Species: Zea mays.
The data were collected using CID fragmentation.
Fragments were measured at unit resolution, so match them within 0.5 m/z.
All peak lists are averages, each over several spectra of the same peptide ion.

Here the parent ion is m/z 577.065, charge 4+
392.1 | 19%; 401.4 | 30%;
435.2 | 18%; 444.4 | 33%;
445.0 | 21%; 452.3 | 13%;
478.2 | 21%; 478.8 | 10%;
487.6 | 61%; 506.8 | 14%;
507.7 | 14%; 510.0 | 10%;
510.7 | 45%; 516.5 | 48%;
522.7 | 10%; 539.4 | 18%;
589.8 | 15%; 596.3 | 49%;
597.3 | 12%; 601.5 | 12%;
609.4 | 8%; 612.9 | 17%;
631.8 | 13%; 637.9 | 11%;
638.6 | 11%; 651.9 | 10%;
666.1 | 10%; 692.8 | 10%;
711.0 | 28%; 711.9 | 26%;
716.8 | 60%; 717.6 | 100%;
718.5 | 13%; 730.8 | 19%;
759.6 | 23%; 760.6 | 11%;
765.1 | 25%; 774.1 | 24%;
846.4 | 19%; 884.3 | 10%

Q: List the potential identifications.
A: [+229.1629]-K[+229.1629]K[+229.1629]QEEESYGSGYGR [0.99]

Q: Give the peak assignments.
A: y4 (452.3), b7+++ (516.5), y5 (539.4), y6 (596.3), y6 isotope (597.3), b4++ (601.5), b5++ (666.1), b7-H2O++ (765.1), b7++ (774.1), y8 (846.4), b9++ (884.3)

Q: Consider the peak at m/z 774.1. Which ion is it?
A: m/z 774.1 is b7++: the first 7 residues (KKQEEES), charge 2+.

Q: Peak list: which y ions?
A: y4, y5, y6 and y8.